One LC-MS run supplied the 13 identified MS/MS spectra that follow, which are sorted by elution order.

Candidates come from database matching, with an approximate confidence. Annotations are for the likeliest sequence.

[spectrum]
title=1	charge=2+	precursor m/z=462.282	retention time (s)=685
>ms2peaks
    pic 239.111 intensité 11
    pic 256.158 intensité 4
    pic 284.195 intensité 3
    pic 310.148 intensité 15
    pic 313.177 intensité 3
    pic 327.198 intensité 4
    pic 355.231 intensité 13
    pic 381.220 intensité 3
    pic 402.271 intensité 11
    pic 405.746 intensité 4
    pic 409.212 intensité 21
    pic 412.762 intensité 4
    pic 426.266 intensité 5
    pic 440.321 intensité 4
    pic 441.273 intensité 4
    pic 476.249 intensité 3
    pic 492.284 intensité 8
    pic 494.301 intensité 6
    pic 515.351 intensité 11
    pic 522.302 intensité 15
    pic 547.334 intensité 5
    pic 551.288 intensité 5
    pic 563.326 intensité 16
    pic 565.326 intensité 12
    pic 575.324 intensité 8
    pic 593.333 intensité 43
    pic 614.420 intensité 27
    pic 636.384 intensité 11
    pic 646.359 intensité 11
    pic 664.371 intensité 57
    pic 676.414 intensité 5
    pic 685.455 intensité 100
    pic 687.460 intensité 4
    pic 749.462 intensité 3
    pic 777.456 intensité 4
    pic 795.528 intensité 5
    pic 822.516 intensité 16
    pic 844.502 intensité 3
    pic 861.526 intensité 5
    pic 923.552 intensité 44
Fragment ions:
m/z 402.271: y4+
m/z 515.351: y5+
m/z 614.420: y6+
m/z 685.455: y7+
m/z 822.516: y8+
m/z 239.111: b2+
m/z 310.148: b3+
m/z 409.212: b4+
m/z 522.302: b5+
m/z 593.333: b6+
m/z 664.371: b7+
m/z 777.456: b8+
m/z 575.324: b6-H2O+
m/z 646.359: b7-H2O+
m/z 381.220: a4+
m/z 494.301: a5+
m/z 749.462: a8+
m/z 284.195: int AVL
m/z 355.231: int AVLA
Sequence: THAVLAAIK
P(correct): 99%
PTMs: none | Calculated monoisotopic mass: 922.5600 Da | Bond coverage: 8 of 8 | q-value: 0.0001 | Taxon: Periconia digitata | Measured neutral mass: 922.549 Da | Stretches of unproven order: none

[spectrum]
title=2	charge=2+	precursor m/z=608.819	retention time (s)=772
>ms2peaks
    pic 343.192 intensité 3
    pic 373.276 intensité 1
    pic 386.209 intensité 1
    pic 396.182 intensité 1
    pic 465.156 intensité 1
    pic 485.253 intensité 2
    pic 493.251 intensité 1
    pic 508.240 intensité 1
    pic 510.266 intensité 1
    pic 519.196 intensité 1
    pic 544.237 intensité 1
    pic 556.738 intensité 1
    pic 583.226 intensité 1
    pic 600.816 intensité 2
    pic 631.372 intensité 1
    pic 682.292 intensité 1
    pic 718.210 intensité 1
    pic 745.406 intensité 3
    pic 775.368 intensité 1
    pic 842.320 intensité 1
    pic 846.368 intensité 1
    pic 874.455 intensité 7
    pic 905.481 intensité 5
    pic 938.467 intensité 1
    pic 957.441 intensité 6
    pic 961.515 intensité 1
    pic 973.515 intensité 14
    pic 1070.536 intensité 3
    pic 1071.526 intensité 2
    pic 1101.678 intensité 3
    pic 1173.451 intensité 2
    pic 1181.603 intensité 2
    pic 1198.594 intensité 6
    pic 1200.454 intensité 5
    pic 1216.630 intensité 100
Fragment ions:
m/z 373.276: y3+
m/z 631.372: y5+
m/z 745.406: y6+
m/z 874.455: y7+
m/z 973.515: y8+
m/z 343.192: b3+
m/z 957.441: b8+
m/z 1070.536: b9+
m/z 1216.630: precursor+
Sequence: DKVENEELIK
P(correct): 99%
PTMs: none | Calculated monoisotopic mass: 1215.6347 Da | Bond coverage: 7 of 9 | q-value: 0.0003 | Taxon: Periconia digitata | Measured neutral mass: 1215.623 Da | Stretches of unproven order: D1-K2

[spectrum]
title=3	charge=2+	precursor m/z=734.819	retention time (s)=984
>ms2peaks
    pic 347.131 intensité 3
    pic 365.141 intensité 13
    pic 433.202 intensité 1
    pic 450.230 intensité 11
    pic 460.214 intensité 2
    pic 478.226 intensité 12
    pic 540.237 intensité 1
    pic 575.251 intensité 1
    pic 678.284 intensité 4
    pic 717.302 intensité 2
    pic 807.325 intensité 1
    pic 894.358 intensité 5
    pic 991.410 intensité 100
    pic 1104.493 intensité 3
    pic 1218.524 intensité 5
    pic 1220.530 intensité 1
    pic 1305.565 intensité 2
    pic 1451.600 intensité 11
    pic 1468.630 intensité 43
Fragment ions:
m/z 678.284: y5+
m/z 807.325: y6+
m/z 894.358: y7+
m/z 991.410: y8+
m/z 1104.493: y9+
m/z 1218.524: y10+
m/z 1305.565: y11+
m/z 365.141: b3+
m/z 478.226: b4+
m/z 347.131: b3-H2O+
m/z 460.214: b4-H2O+
m/z 450.230: a4+
m/z 1468.630: precursor+
Sequence: YSNLPSEEDQMR
P(correct): 99%
PTMs: none | Calculated monoisotopic mass: 1467.6300 Da | Bond coverage: 7 of 11 | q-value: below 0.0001 | Taxon: Periconia digitata | Measured neutral mass: 1467.623 Da | Stretches of unproven order: E8-R12

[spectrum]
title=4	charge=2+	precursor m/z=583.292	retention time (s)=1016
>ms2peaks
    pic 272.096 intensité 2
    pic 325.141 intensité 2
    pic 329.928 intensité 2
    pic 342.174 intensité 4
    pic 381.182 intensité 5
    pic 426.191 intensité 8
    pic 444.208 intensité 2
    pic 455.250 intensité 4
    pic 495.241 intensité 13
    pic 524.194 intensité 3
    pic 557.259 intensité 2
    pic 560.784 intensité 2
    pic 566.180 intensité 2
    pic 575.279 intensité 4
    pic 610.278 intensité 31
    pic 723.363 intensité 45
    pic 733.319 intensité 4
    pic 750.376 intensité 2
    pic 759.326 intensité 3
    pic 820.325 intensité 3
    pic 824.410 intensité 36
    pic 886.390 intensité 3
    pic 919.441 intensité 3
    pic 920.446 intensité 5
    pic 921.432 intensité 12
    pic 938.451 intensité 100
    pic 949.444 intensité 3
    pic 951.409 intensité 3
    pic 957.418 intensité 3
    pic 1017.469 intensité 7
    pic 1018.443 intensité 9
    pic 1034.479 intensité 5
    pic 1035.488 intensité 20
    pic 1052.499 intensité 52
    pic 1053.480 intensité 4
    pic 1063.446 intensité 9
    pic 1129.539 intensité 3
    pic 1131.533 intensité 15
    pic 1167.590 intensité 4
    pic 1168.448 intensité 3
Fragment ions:
m/z 610.278: y5+
m/z 723.363: y6+
m/z 824.410: y7+
m/z 938.451: y8+
m/z 1052.499: y9+
m/z 342.174: b3+
m/z 920.446: y8-H2O+
m/z 921.432: y8-NH3+
m/z 1034.479: y9-H2O+
m/z 426.191: b4-NH3+
m/z 444.208: int NTLD
Sequence: INNTLDNSFK
P(correct): 99%
PTMs: none | Calculated monoisotopic mass: 1164.5775 Da | Bond coverage: 5 of 9 | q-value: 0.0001 | Taxon: Periconia digitata | Measured neutral mass: 1164.569 Da | Stretches of unproven order: D6-K10

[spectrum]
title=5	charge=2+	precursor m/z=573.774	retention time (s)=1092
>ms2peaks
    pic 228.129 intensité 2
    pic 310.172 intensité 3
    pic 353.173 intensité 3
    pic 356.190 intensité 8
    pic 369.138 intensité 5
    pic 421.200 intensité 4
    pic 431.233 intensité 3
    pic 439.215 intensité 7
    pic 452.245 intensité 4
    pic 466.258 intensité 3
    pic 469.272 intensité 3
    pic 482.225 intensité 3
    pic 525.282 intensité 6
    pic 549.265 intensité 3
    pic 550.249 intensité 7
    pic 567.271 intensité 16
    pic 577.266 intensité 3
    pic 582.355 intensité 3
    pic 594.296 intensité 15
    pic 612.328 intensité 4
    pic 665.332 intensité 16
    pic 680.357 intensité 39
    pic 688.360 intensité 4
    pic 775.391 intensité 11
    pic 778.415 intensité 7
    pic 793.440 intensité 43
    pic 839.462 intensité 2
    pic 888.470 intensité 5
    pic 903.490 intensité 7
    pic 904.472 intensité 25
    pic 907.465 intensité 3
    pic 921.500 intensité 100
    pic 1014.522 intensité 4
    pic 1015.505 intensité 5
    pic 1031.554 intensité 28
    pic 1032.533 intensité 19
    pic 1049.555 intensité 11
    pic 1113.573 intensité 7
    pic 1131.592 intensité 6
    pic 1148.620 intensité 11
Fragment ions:
m/z 431.233: y3+
m/z 594.296: y4+
m/z 665.332: y5+
m/z 778.415: y6+
m/z 907.465: y7+
m/z 369.138: b3+
m/z 482.225: b4+
m/z 577.266: y4-NH3+
Sequence: (-17.03)-QQELAYQQR
P(correct): 90%
PTMs: cyclisation to pyroglutamate on the N-terminus | Calculated monoisotopic mass: 1145.5465 Da | Bond coverage: 5 of 8 | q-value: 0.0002 | Taxon: Periconia digitata | Measured neutral mass: 1145.533 Da | Stretches of unproven order: Q1-Q2, Q7-R9

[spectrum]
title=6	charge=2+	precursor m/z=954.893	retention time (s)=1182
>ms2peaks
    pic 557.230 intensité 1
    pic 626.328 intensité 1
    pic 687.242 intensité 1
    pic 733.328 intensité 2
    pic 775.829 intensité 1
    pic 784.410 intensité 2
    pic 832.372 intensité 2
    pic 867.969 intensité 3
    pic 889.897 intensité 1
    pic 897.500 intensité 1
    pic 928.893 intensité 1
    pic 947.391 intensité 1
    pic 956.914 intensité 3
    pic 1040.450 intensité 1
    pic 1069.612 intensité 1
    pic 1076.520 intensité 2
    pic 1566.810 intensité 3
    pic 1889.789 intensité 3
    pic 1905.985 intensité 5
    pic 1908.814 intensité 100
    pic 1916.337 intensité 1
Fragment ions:
m/z 626.328: y5+
m/z 784.410: y7+
m/z 775.829: y14++
m/z 832.372: y15++
Sequence: MNIC(+57.02)GEESFGTGSNHIR
P(correct): 90%
PTMs: carbamidomethylation on C4 | Calculated monoisotopic mass: 1907.8254 Da | Bond coverage: 4 of 16 | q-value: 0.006 | Taxon: Periconia digitata | Measured neutral mass: 1907.771 Da | Stretches of unproven order: M1-N2, C4-G10, T11-G12, S13-R17

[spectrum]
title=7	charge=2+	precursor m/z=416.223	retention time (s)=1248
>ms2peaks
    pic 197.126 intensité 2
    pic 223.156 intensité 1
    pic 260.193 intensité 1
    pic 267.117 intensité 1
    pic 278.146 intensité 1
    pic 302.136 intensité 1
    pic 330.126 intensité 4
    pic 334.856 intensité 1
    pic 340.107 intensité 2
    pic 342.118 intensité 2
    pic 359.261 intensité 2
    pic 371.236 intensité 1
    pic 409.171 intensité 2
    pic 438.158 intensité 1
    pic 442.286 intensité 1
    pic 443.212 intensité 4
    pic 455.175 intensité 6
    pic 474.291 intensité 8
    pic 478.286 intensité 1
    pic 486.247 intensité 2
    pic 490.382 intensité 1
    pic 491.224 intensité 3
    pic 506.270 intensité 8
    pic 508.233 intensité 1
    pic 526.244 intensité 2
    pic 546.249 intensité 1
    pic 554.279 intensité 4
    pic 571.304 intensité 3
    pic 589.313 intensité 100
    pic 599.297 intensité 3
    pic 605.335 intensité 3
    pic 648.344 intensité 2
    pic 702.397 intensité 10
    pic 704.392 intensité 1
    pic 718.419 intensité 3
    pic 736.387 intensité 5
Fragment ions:
m/z 260.193: y2+
m/z 359.261: y3+
m/z 474.291: y4+
m/z 589.313: y5+
m/z 702.397: y6+
m/z 571.304: y5-H2O+
m/z 455.175: b4-H2O+
m/z 330.126: int DDV
m/z 443.212: int IDDV
Sequence: EIDDVLK
P(correct): 99%
PTMs: none | Calculated monoisotopic mass: 830.4385 Da | Bond coverage: 5 of 6 | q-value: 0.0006 | Measured neutral mass: 830.431 Da | Stretches of unproven order: L6-K7

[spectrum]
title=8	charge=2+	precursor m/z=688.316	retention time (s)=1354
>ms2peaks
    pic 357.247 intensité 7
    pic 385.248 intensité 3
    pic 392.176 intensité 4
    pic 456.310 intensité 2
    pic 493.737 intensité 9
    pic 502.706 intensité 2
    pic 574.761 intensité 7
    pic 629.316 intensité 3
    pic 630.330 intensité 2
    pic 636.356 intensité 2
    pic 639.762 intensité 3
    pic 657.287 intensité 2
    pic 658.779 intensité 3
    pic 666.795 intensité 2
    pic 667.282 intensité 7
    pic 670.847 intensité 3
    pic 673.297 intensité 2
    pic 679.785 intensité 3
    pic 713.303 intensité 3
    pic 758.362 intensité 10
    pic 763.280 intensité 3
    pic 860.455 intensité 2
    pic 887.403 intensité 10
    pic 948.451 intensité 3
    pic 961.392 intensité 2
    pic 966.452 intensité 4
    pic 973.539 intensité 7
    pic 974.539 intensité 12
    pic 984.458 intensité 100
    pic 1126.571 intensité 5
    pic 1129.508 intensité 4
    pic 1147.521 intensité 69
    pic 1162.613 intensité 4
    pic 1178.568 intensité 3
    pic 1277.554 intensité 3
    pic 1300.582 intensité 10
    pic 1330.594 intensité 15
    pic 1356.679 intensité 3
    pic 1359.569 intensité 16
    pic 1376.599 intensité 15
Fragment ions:
m/z 385.248: y3+
m/z 629.316: y5+
m/z 758.362: y6+
m/z 887.403: y7+
m/z 984.458: y8+
m/z 1147.521: y9+
m/z 392.176: b3+
m/z 966.452: y8-H2O+
m/z 1129.508: y9-H2O+
Sequence: VEYPEEEDLPR
P(correct): 99%
PTMs: none | Calculated monoisotopic mass: 1374.6303 Da | Bond coverage: 6 of 10 | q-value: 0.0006 | Taxon: Periconia digitata | Measured neutral mass: 1374.617 Da | Stretches of unproven order: V1-E2, E7-D8, L9-R11

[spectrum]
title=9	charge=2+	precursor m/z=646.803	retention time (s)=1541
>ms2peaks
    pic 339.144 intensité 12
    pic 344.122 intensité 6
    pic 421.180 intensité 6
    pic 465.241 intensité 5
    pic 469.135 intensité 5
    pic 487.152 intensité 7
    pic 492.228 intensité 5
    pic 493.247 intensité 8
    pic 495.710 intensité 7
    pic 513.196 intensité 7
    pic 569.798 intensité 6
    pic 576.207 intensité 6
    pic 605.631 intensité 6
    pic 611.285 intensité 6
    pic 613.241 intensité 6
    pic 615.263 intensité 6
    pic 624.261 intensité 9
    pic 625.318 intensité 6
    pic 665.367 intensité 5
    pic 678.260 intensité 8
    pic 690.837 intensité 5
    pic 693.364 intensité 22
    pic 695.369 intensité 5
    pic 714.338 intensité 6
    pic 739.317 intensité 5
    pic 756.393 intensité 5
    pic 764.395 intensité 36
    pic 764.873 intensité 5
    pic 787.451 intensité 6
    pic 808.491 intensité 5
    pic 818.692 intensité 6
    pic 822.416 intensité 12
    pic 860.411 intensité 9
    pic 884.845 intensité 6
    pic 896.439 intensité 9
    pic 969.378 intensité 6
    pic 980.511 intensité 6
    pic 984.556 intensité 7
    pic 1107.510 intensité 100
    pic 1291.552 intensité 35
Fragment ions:
m/z 493.247: y4+
m/z 693.364: y6+
m/z 764.395: y7+
m/z 1107.510: y10+
m/z 611.285: y11++
m/z 344.122: int PDM
Sequence: ANPDMASINFGR
P(correct): 90%
PTMs: none | Calculated monoisotopic mass: 1291.5979 Da | Bond coverage: 5 of 11 | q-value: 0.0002 | Taxon: Periconia digitata | Measured neutral mass: 1291.591 Da | Stretches of unproven order: P3-M5, S7-I8, N9-R12

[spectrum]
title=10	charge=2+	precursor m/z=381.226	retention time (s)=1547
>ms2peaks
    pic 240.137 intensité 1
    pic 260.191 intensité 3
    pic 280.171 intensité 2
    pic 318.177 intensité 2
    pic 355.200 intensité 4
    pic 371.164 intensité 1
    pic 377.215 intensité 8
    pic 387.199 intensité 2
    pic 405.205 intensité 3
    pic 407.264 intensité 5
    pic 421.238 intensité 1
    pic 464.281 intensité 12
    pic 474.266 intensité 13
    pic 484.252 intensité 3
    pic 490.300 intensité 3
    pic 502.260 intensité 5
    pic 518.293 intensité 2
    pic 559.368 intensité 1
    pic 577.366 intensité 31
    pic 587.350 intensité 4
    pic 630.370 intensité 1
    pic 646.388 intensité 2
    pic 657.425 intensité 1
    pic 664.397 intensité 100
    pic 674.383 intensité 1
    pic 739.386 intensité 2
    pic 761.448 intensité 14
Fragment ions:
m/z 260.191: y2+
m/z 407.264: y3+
m/z 464.281: y4+
m/z 577.366: y5+
m/z 664.397: y6+
m/z 355.200: b4+
m/z 502.260: b5+
m/z 646.388: y6-H2O+
m/z 484.252: b5-H2O+
m/z 474.266: a5+
m/z 761.448: precursor+
m/z 318.177: int LGF
Sequence: PSLGFLK
P(correct): 99%
PTMs: none | Calculated monoisotopic mass: 760.4483 Da | Bond coverage: 5 of 6 | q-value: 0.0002 | Taxon: Periconia digitata | Measured neutral mass: 760.437 Da | Stretches of unproven order: L6-K7

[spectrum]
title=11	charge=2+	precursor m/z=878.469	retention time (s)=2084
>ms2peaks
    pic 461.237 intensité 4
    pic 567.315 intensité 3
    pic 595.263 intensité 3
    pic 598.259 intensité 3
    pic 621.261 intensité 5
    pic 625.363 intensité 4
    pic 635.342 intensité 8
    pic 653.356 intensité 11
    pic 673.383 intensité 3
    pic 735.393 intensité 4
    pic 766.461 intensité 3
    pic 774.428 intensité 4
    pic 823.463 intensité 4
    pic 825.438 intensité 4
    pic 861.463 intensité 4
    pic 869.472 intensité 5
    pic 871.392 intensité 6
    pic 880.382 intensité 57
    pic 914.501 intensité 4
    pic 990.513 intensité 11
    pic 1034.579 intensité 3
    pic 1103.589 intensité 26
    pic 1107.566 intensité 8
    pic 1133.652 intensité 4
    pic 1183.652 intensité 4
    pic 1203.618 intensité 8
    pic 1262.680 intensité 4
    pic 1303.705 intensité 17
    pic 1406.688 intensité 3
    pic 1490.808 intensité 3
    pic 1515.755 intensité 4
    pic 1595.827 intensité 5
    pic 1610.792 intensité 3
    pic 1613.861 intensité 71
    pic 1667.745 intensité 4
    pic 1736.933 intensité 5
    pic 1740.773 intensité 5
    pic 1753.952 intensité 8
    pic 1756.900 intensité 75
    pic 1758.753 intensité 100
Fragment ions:
m/z 673.383: y6+
m/z 774.428: y7+
m/z 861.463: y8+
m/z 990.513: y9+
m/z 1103.589: y10+
m/z 1303.705: y12+
m/z 1613.861: y15+
m/z 653.356: b7+
m/z 1595.827: y15-H2O+
m/z 635.342: b7-H2O+
m/z 625.363: a7+
m/z 869.472: precursor-H2O++
Sequence: AAPNVTVIESTVNDVVK
P(correct): 90%
PTMs: none | Calculated monoisotopic mass: 1754.9414 Da | Bond coverage: 7 of 16 | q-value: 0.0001 | Taxon: Periconia digitata | Measured neutral mass: 1754.923 Da | Stretches of unproven order: P3-V5, T6-V7, V12-K17

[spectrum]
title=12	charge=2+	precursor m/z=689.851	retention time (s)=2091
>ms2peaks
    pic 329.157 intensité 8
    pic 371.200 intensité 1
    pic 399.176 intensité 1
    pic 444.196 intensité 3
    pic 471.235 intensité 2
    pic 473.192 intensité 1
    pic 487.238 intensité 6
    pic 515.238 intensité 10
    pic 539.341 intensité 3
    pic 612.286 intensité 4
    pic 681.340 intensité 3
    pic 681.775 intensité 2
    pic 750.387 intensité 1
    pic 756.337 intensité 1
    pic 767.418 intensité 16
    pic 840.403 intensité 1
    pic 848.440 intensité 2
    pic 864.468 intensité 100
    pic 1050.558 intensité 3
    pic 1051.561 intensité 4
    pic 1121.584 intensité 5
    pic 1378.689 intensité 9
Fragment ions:
m/z 767.418: y7+
m/z 864.468: y8+
m/z 1050.558: y9+
m/z 1121.584: y10+
m/z 329.157: b3+
m/z 515.238: b4+
m/z 612.286: b5+
m/z 750.387: y7-NH3+
m/z 487.238: a4+
m/z 681.340: precursor-NH3++
m/z 1051.561: y9+ isotope
Sequence: WAAWPPMPAPVR
P(correct): 90%
PTMs: none | Calculated monoisotopic mass: 1377.7016 Da | Bond coverage: 4 of 11 | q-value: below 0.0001 | Taxon: Periconia digitata | Measured neutral mass: 1377.687 Da | Stretches of unproven order: W1-A2, P6-R12

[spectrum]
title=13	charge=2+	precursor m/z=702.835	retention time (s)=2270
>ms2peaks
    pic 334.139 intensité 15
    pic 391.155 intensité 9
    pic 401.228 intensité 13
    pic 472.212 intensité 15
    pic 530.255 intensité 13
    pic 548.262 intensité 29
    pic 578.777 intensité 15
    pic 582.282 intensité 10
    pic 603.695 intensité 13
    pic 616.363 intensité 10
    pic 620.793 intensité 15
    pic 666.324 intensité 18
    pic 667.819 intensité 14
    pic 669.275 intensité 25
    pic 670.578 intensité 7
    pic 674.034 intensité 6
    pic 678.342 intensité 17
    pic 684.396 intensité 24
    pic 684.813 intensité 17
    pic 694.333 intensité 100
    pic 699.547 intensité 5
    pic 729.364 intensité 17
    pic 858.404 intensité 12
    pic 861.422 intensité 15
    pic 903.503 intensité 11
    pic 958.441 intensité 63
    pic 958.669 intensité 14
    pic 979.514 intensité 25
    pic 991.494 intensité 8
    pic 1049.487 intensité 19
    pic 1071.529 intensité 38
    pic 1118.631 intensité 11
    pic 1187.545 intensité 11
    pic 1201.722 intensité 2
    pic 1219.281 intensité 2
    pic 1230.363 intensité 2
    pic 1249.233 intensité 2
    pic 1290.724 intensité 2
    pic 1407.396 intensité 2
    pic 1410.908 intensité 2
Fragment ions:
m/z 694.333: y6+
m/z 958.441: y8+
m/z 1071.529: y9+
m/z 334.139: b3+
m/z 548.262: b5+
m/z 858.404: b7+
m/z 530.255: b5-H2O+
Sequence: AFDLTYFGLDDK
P(correct): 90%
PTMs: none | Calculated monoisotopic mass: 1403.6609 Da | Bond coverage: 5 of 11 | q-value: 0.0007 | Taxon: Periconia digitata | Measured neutral mass: 1403.655 Da | Stretches of unproven order: A1-D3, G8-K12

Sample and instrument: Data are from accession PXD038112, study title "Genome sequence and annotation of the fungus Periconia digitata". The sample under study is from Periconia digitata. Mycelium ground in liquid nitrogen, sequential Tris/NaCl/urea/guanidine extraction, reduction, alkylation, trypsin digestion, C18 cleanup; nanoUHPLC timsTOF Pro PASEF DDA, Aurora C18 column, 57 min gradient. Conditions of this sample: strain: Y3 (CNCM I-4278); material: mycelium. Peptides were produced with trypsin as the protease. Run on timsTOF Pro.